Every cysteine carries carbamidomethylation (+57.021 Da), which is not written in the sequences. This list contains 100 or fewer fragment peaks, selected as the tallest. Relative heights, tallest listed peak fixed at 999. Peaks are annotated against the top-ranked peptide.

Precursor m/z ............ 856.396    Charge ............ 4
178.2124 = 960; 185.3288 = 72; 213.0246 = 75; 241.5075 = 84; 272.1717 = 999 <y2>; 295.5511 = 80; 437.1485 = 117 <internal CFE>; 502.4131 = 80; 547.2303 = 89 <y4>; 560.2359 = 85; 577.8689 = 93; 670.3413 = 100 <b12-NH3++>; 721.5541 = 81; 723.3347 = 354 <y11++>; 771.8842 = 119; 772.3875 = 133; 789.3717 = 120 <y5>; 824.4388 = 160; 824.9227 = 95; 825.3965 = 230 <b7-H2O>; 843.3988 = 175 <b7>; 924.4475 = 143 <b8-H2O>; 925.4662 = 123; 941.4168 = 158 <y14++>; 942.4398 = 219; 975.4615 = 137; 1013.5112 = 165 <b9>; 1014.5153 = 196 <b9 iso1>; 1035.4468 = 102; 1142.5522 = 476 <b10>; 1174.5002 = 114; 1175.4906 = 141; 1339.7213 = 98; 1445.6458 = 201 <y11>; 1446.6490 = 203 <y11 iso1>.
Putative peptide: AYHEQLTVAEITNACFEPANQM[+15.9949]VK[+114.0429]CDPR (highly likely, 90%)
Calculated mass: 3421.5489 Da | Matched intensity: 55% | Cleavages seen: 8 of 27 | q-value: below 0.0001 | Protein match: Tubulin alpha-1C chain (TUBA1C, Q9BQE3) | Protein's organism: Homo sapiens

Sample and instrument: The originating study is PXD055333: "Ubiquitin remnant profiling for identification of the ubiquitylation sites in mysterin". Sample origin: Homo sapiens. Sample details: strain: HEK293T; material: cells; genotype: mysterin wild type overexpression; extract: K-ε-GG ubiquitin remnant peptide enrichment. Proteins were proteolysed with trypsin. Mass spectrometer Orbitrap Fusion Lumos, fragmentation HCD.